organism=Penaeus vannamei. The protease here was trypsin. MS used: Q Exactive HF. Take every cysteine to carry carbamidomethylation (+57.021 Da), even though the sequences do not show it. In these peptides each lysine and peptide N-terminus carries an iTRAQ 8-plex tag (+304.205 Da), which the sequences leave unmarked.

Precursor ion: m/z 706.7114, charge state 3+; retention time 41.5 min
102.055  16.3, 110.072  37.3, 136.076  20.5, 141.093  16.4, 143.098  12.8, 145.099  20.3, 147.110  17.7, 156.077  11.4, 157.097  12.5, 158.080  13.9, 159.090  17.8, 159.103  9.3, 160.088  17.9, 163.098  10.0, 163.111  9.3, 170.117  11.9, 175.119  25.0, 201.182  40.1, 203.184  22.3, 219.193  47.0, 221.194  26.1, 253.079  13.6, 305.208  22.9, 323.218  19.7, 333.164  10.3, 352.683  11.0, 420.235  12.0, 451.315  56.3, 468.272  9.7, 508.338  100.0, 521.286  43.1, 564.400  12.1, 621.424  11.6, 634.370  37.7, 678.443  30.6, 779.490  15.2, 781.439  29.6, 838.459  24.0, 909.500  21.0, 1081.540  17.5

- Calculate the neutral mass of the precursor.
  (m/z − 1.00728) × 3 = 2117.112 Da.

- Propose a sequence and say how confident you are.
  TDIFGAGDEETGIGK
Confidence in the match: 99%

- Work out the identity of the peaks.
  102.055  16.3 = Imm-E, 110.072  37.3 = unassigned, 136.076  20.5 = unassigned, 141.093  16.4 = unassigned, 143.098  12.8 = unassigned, 145.099  20.3 = unassigned, 147.110  17.7 = unassigned, 156.077  11.4 = unassigned, 157.097  12.5 = unassigned, 158.080  13.9 = unassigned, 159.090  17.8 = unassigned, 159.103  9.3 = unassigned, 160.088  17.9 = unassigned, 163.098  10.0 = unassigned, 163.111  9.3 = unassigned, 170.117  11.9 = unassigned, 175.119  25.0 = unassigned, 201.182  40.1 = unassigned, 203.184  22.3 = unassigned, 219.193  47.0 = unassigned, 221.194  26.1 = unassigned, 253.079  13.6 = unassigned, 305.208  22.9 = unassigned, 323.218  19.7 = unassigned, 333.164  10.3 = unassigned, 352.683  11.0 = unassigned, 420.235  12.0 = unassigned, 451.315  56.3 = y1+, 468.272  9.7 = unassigned, 508.338  100.0 = y2+, 521.286  43.1 = b2+, 564.400  12.1 = unassigned, 621.424  11.6 = y3+, 634.370  37.7 = b3+, 678.443  30.6 = y4+, 779.490  15.2 = y5+, 781.439  29.6 = b4+, 838.459  24.0 = b5+, 909.500  21.0 = b6+, 1081.540  17.5 = b8+

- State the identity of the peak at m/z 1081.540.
  The ion at m/z 1081.540 is b8+, corresponding to the first 8 residues (TDIFGAGD), charge 1+.